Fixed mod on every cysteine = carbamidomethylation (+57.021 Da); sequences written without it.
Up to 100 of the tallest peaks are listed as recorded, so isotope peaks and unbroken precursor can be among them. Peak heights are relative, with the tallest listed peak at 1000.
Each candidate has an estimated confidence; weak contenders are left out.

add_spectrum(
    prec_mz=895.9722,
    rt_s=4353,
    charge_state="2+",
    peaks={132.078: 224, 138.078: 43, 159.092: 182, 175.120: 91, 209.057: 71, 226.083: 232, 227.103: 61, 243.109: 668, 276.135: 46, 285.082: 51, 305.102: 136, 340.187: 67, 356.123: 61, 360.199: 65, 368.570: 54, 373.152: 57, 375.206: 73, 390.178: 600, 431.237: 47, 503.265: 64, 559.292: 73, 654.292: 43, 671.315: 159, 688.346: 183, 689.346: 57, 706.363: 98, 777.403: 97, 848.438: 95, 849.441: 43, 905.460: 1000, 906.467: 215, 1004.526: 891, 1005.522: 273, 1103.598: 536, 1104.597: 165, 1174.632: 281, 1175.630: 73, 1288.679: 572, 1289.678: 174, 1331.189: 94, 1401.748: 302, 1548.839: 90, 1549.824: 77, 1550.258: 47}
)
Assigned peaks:
- y1 +R, 175.120
- y3 +GQ, 360.199
- y4 +A, 431.237
- y6 +GA, 559.292
- y7 +F, 706.363
- y8 +A, 777.403
- y9 +A, 848.438
- y10 +G, 905.460
- y11 +V, 1004.526
- y12 +V, 1103.598
- y13 +A, 1174.632
- y14 +N, 1288.679
- y15 +L, 1401.748
- y16 +F, 1548.839
- b2 +NQ, 243.109
- b3 +F, 390.178
- b4 +L, 503.265
- b6 +NA, 688.346
- b2-NH3, 226.083
- b3-NH3, 373.152
- b6-NH3, 671.315
- internal-QF, 276.135
- internal-FLN, 375.206
- b6+i, 689.346
- y9+i, 849.441
- y10+i, 906.467
- y11+i, 1005.522
- y12+i, 1104.597
- y13+i, 1175.630
- y14+i, 1289.678
Putative peptide: NQFLNAVVGAAFGAAGQR (prob. 0.99)
PTMs: none; Molecular formula: C79H123N25O23; Calculated monoisotopic mass: 1789.9224 Da; Precursor error: +4.2 ppm; Intensity explained: 86%; Bond coverage: 14 of 17; Protein: methylmalonate-semialdehyde dehydrogenase (CoA acylating) (SMACR_04851, A0A8S8ZY10); Location: 349-366; Neutral mass: 1789.930 Da; Residues whose order the peaks leave open: N1-Q2, G13-A14, G16-Q17

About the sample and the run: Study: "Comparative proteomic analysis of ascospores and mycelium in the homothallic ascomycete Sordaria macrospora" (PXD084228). organism=Sordaria macrospora. Recorded for this sample: genotype: wild type; medium: SWG medium. Enzyme used for proteolysis: trypsin. For these measurements the instrument was Q Exactive HF and fragmentation was done by HCD.